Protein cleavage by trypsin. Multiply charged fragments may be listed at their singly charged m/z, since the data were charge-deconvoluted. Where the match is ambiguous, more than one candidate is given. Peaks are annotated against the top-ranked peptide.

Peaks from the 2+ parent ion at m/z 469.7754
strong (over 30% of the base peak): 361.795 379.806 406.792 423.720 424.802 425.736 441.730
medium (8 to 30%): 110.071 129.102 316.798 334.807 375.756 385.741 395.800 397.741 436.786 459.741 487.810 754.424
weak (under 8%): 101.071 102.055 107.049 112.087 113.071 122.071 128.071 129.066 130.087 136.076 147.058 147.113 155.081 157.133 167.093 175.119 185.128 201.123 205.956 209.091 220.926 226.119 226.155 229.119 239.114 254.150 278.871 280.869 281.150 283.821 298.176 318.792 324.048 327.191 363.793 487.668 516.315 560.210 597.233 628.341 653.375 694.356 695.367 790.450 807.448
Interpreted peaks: 147.113 [y1] | 516.315 [y5] | 653.375 [y6] | 327.191 [y6²⁺] | 754.424 [y7] | 185.128 [b2] | 129.102 [y1-H2O] | 130.087 [y1-NH3] | 201.123 [y2-NH3] | 157.133 [a2] | 101.071 [immonium Q] | 110.071 [immonium H]
Leading candidate: AITHAVQAK, strong, 90%
Modifications: none
Chemical formula: C41H71N13O12
Error: +1.8 ppm
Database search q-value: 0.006
Observed mass: 937.536 Da
Order not shown by the fragments: A1-I2, A5-A8